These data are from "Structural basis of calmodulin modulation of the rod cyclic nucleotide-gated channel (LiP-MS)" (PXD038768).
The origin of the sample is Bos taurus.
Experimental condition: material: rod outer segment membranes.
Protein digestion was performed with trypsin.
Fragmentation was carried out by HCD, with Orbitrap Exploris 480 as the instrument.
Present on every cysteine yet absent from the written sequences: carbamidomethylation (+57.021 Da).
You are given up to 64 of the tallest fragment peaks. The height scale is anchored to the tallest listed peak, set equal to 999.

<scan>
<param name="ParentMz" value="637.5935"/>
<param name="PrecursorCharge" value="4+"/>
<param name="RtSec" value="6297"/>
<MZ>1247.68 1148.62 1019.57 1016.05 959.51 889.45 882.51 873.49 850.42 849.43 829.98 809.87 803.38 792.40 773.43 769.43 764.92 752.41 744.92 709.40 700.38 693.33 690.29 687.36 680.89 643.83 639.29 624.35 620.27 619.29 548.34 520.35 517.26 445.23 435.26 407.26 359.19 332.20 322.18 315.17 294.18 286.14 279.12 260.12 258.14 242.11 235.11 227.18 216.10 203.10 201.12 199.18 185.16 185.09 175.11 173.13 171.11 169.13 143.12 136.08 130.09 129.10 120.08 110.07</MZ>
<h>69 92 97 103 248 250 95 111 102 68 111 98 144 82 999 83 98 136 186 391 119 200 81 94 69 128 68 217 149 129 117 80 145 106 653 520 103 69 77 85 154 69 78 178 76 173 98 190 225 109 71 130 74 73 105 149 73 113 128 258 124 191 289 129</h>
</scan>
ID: TTTNVLGDSLGAGIVEHLSRHELK - 0.99
Calculated monoisotopic mass: 2546.3453 Da | Explained intensity: 42% | Backbone bonds with an ion: 14 of 23 | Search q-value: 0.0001 | Protein match: Excitatory amino acid transporter 1 (SLC1A3, P46411) | Protein positions: 480-503 | Neutral mass: 2546.345 Da
Identified fragments: 773.43 -> y14++; 709.40 -> y12++; 959.51 -> y18++; 624.35 -> y10++; 129.10 -> y1-H2O; 744.92 -> y13++; 517.26 -> b5; 752.41 -> y6-NH3; 110.07 -> H immonium; 130.09 -> y1-NH3; 873.49 -> y16++; 829.98 -> y15++; 203.10 -> b2; 175.11 -> a2; 1016.05 -> y19++; 764.92 -> y14-NH3++; 1019.57 -> y8; 882.51 -> y7; 1148.62 -> y9; 315.17 -> int. TNV; 769.43 -> y6; 258.14 -> int. SLG; 185.09 -> b2-H2O; 286.14 -> b3-H2O; 1247.68 -> y10; 680.89 -> y11++